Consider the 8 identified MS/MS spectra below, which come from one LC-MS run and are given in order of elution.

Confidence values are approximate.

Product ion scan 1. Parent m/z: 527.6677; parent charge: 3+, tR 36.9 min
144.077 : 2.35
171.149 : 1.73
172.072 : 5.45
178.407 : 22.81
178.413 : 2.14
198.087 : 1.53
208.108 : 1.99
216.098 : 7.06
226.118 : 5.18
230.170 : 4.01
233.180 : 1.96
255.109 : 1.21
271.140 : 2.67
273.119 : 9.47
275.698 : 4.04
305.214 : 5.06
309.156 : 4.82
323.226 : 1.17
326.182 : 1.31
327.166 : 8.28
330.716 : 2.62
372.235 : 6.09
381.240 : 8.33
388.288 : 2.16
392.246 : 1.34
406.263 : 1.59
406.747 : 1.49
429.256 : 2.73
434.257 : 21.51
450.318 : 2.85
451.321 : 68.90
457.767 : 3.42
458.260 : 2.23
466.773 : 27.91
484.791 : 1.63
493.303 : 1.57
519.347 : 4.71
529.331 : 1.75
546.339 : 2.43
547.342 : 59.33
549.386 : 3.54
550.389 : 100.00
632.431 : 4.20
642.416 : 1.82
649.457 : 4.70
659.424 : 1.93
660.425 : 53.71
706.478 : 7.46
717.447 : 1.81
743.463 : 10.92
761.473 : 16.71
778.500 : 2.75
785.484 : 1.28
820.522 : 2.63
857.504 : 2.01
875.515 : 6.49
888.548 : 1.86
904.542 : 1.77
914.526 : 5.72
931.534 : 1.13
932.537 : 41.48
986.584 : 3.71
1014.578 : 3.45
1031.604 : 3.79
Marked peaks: 451.321 = y1, 550.389 = y2, 275.698 = y2 2+, 649.457 = y3, 706.478 = y4, 820.522 = y5, 434.257 = b1, 547.342 = b2, 660.425 = b3, 761.473 = b4, 875.515 = b5, 932.537 = b6, 1031.604 = b7, 904.542 = y6-NH3, 529.331 = b2-H2O, 642.416 = b3-H2O, 743.463 = b4-H2O, 857.504 = b5-H2O, 914.526 = b6-H2O, 1014.578 = b7-NH3, 406.263 = a1, 519.347 = a2, 632.431 = a3, 144.077 = NG-CO internal, 172.072 = NG internal, 198.087 = TN-H2O internal, 216.098 = TN internal, 255.109 = TNG-H2O internal, 271.140 = NGV internal, 273.119 = TNG internal, 305.214 = whole tag
Putative IDs:
1. (tmtpro)-EIITNGVVK(tmtpro) (99%)
Modified residues: a TMTpro tag on the N-terminus and a TMTpro tag on K9 | Matched intensity: 77% | Order taken from the database: none

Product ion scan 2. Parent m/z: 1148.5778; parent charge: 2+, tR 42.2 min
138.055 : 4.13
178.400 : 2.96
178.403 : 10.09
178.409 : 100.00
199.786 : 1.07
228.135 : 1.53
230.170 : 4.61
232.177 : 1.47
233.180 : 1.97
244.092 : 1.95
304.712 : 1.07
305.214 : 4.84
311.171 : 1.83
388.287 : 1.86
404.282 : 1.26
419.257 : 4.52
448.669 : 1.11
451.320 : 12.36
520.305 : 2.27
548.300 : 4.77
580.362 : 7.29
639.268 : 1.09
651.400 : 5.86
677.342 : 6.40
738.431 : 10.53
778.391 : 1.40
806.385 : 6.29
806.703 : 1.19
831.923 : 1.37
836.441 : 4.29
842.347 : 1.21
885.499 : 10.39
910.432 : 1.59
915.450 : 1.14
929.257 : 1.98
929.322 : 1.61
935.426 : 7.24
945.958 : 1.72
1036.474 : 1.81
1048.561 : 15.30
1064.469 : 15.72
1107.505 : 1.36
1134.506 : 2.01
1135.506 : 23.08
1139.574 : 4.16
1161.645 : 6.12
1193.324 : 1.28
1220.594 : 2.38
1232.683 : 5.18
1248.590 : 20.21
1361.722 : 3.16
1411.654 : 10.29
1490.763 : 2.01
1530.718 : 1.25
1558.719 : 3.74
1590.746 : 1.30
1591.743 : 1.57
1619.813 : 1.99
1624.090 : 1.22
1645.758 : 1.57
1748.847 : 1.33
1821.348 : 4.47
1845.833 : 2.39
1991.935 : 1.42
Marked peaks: 451.320 = y1, 580.362 = y2, 651.400 = y3, 738.431 = y4, 885.499 = y5, 1048.561 = y6, 1161.645 = y7, 1232.683 = y8, 1361.722 = y9, 1490.763 = y10, 1619.813 = y11, 1748.847 = y12, 419.257 = b1, 548.300 = b2, 677.342 = b3, 806.385 = b4, 935.426 = b5, 1064.469 = b6, 1135.506 = b7, 1248.590 = b8, 1411.654 = b9, 1558.719 = b10, 1645.758 = b11, 1845.833 = b13, 520.305 = a2, 778.391 = a4, 1036.474 = a6, 1107.505 = a7, 1220.594 = a8, 1530.718 = a10, 1139.574 = precursor-H2O 2+, 305.214 = whole tag
Putative IDs:
1. (tmtpro)-NEEEEEAIYFSAEK(tmtpro) (99%)
Modified residues: a TMTpro tag on the N-terminus and a TMTpro tag on K14 | Matched intensity: 55% | Order taken from the database: none

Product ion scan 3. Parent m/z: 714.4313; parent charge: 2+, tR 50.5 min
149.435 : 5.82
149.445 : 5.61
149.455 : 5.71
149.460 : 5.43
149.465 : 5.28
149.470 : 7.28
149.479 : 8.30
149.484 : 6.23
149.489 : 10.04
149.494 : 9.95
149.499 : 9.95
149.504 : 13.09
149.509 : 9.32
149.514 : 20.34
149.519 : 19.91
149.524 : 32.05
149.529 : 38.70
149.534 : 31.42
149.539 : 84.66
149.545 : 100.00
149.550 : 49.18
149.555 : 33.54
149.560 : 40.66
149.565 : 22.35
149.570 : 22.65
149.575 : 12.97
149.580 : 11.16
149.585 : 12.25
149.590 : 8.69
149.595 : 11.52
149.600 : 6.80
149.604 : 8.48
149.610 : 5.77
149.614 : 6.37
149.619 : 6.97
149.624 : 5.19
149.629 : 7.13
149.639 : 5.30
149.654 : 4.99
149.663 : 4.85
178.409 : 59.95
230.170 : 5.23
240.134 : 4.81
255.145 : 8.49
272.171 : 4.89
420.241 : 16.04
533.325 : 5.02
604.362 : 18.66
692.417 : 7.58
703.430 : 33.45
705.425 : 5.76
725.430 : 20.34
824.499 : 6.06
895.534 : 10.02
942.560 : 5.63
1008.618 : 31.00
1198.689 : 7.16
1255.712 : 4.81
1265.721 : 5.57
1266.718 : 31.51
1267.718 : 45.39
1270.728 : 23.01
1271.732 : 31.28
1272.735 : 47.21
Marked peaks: 272.171 = y2, 725.430 = y7, 824.499 = y8, 895.534 = y9, 1008.618 = y10, 420.241 = b1, 533.325 = b2, 604.362 = b3, 703.430 = b4, 942.560 = b7, 255.145 = y2-NH3, 705.425 = precursor-H2O 2+
Putative IDs:
1. (tmtpro)-DLAVPAALTPR (90%)
Modified residues: a TMTpro tag on the N-terminus | Matched intensity: 14% | Order taken from the database: P5-A7, L8-T9, P10-R11

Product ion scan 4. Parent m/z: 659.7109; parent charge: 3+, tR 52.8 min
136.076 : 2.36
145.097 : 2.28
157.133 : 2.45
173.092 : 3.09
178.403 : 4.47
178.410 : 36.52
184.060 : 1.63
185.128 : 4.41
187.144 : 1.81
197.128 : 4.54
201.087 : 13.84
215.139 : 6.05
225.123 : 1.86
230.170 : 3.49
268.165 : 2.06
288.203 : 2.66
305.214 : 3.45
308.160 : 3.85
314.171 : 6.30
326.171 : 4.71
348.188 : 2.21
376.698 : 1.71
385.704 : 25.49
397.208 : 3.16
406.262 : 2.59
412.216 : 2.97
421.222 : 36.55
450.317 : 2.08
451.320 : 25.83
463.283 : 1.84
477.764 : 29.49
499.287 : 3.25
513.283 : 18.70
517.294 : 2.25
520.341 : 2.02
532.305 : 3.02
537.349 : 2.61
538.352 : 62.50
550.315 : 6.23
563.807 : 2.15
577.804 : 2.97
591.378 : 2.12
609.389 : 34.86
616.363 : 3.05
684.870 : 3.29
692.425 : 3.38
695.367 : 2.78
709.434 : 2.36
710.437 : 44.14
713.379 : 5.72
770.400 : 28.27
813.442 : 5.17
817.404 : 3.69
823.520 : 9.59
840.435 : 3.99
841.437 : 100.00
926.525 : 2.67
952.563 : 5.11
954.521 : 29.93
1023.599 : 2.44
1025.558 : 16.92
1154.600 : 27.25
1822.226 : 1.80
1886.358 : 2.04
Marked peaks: 451.320 = y1, 538.352 = y2, 609.389 = y3, 710.437 = y4, 823.520 = y5, 952.563 = y6, 1023.599 = y7, 406.262 = b1, 463.283 = b2, 550.315 = b3, 713.379 = b4, 770.400 = b5, 841.437 = b6, 954.521 = b7, 1025.558 = b8, 1154.600 = b9, 520.341 = y2-H2O, 591.378 = y3-H2O, 692.425 = y4-H2O, 532.305 = b3-H2O, 695.367 = b4-H2O, 813.442 = a6, 926.525 = a7, 145.097 = TA-CO internal, 157.133 = AL-CO internal, 173.092 = TA internal, 185.128 = AL internal, 187.144 = IT-CO internal, 197.128 = IT-H2O internal, 201.087 = AE internal, 215.139 = IT internal, 314.171 = LAE internal, 136.076 = immonium Y, 305.214 = whole tag
Putative IDs:
1. (tmtpro)-TGSYGALAEITASK(tmtpro) (99%)
Modified residues: a TMTpro tag on the N-terminus and a TMTpro tag on K14 | Matched intensity: 69% | Order taken from the database: none

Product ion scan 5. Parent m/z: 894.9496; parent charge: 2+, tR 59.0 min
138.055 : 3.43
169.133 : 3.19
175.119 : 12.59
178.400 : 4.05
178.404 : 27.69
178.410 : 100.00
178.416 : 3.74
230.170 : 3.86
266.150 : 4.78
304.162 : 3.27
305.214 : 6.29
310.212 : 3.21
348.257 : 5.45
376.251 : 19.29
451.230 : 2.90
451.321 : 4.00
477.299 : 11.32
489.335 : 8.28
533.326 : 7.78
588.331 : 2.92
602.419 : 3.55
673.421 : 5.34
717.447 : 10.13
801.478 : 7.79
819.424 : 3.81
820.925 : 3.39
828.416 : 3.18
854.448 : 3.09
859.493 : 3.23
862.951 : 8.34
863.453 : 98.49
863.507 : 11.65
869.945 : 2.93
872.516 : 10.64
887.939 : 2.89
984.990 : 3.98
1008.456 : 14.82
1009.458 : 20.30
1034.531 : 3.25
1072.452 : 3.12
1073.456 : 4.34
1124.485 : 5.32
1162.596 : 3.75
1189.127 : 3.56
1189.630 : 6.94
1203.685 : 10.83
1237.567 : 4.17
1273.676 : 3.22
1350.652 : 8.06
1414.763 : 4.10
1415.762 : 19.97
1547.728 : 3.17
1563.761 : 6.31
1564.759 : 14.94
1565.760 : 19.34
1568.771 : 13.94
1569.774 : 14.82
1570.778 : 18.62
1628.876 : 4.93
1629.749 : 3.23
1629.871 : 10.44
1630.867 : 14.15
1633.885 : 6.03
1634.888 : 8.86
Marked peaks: 175.119 = y1, 304.162 = y2, 451.230 = y3, 1072.452 = y9, 376.251 = b1, 489.335 = b2, 602.419 = b3, 717.447 = b4, 1008.456 = y9-CH4SO, 348.257 = a1, 862.951 = precursor-CH4SO 2+, 305.214 = whole tag
Putative IDs:
1. (tmtpro)-ALLDGM(ox)GSC(cam)LFER (90%)
Modified residues: a TMTpro tag on the N-terminus, oxidation on M6 and carbamidomethylation on C9 | Matched intensity: 15% | Order taken from the database: G5-L10

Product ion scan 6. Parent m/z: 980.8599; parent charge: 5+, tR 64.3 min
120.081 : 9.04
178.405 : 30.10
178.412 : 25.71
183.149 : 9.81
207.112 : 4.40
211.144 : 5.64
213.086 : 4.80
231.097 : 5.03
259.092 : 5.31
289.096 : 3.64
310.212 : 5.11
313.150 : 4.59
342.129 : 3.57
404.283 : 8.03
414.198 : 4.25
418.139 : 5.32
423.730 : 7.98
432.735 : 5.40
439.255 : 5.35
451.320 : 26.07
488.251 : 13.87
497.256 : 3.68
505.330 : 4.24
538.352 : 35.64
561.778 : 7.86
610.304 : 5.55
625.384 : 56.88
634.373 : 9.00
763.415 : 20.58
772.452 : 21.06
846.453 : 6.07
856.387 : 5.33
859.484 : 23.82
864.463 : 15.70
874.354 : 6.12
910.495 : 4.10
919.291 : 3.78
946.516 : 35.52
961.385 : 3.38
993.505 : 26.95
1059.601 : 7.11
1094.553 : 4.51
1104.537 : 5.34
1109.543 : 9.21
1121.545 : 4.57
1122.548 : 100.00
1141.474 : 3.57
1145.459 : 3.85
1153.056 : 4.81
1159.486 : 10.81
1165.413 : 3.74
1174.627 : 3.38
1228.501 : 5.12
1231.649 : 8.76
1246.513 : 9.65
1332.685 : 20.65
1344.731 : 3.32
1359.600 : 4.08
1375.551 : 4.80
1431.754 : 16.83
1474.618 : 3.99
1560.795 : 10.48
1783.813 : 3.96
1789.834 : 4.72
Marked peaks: 451.320 = y1, 538.352 = y2, 625.384 = y3, 772.452 = y4, 859.484 = y5, 946.516 = y6, 1059.601 = y7, 1174.627 = y8, 1231.649 = y9, 1344.731 = y10, 1109.543 = y20 2+, 1153.056 = y21 2+, 404.283 = b1, 505.330 = b2, 634.373 = b3, 763.415 = b4, 864.463 = b5, 993.505 = b6, 1122.548 = b7, 1332.685 = b9, 1431.754 = b10, 1560.795 = b11, 846.453 = b5-H2O, 1104.537 = b7-H2O, 1094.553 = a7, 183.149 = PI-CO internal, 211.144 = PI internal, 213.086 = TE-H2O internal, 231.097 = TE internal, 259.092 = EE internal, 289.096 = C(cam)Q internal, 310.212 = PIV internal, 313.150 = PSQ internal, 414.198 = PSQT internal, 418.139 = EC(cam)Q internal, 439.255 = EPIV internal, 120.081 = immonium F
Putative IDs:
1. (tmtpro)-VTEETEEPIVEC(cam)QEC(cam)ETEVSPSQTGGSSGDLGDISSFSSK(tmtpro) (99%)
Modified residues: a TMTpro tag on the N-terminus, carbamidomethylation on C12, carbamidomethylation on C15 and a TMTpro tag on K40 | Matched intensity: 74% | Order taken from the database: P8-I9, C12-V19, P21-D30

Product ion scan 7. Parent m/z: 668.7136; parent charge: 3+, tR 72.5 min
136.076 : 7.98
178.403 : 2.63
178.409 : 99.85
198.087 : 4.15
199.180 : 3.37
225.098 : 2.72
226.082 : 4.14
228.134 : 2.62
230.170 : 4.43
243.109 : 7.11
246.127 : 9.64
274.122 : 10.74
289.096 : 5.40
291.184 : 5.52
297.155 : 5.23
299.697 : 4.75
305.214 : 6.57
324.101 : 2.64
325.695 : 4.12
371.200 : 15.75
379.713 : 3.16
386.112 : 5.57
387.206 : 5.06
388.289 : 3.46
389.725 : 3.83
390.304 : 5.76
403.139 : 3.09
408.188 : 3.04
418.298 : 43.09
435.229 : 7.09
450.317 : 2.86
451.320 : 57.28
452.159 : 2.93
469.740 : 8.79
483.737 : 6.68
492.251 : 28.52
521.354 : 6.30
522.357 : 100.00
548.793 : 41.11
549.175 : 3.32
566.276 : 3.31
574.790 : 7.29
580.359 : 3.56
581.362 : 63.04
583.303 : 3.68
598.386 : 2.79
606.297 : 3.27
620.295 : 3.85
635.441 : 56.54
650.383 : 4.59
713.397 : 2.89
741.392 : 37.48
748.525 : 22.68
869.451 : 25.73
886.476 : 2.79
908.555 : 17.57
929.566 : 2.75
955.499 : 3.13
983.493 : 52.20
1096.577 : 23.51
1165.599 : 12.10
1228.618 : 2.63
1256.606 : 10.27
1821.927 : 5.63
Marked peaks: 451.320 = y1, 522.357 = y2, 635.441 = y3, 748.525 = y4, 908.555 = y5, 418.298 = b1, 581.362 = b2, 741.392 = b3, 869.451 = b4, 983.493 = b5, 1096.577 = b6, 1256.606 = b7, 390.304 = a1, 713.397 = a3, 955.499 = a5, 1228.618 = a7, 228.134 = NL internal, 243.109 = QN internal, 246.127 = LC(cam)-CO internal, 274.122 = LC(cam) internal, 289.096 = C(cam)Q internal, 324.101 = YC(cam) internal, 387.206 = LC(cam)L internal, 403.139 = C(cam)QN internal, 452.159 = YC(cam)Q internal, 136.076 = immonium Y, 305.214 = whole tag
Putative IDs:
1. (tmtpro)-IYC(cam)QNLC(cam)LLAK(tmtpro) (99%)
Modified residues: a TMTpro tag on the N-terminus, carbamidomethylation on C3, carbamidomethylation on C7 and a TMTpro tag on K11 | Matched intensity: 64% | Order taken from the database: none

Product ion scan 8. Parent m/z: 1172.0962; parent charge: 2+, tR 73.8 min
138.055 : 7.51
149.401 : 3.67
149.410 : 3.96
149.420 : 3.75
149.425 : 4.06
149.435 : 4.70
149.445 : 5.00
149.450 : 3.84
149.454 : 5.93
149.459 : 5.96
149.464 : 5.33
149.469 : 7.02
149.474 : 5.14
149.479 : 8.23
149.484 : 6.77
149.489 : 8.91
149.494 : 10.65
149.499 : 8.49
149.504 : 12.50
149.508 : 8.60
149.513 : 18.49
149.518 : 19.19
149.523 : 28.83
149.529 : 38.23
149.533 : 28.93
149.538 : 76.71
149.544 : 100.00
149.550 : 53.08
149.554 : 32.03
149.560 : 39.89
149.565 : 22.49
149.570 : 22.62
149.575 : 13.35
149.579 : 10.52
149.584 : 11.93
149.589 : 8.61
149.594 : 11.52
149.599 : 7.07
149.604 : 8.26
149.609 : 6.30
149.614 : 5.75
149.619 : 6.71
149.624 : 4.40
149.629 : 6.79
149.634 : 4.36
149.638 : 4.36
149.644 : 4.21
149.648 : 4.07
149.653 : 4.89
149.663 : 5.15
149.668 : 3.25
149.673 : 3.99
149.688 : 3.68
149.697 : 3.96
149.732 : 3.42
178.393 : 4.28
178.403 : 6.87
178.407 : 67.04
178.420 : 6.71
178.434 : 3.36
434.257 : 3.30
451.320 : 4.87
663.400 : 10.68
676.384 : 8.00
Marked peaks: 451.320 = y1, 663.400 = y3, 434.257 = b1, 676.384 = b3
Putative IDs:
1. (tmtpro)-ELEPEMEFEIEPDK(tmtpro) (85%)
Modified residues: a TMTpro tag on the N-terminus and a TMTpro tag on K14 | Matched intensity: 3% | Order taken from the database: L2-E3, P4-E11, P12-D13

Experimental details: The sample was obtained from Homo sapiens. Recorded for this sample: strain: HCT116; material: cell lysate; extract: soluble fraction after 48-58 °C heat gradient; multiplexed treatments: water control, O-acetyl-ADP-ribose, ADP-ribose, nicotinamide, NAD, AMP (1 mM each). Digestion protease: trypsin. Note that the data were acquired on Orbitrap Fusion Lumos with HCD fragmentation.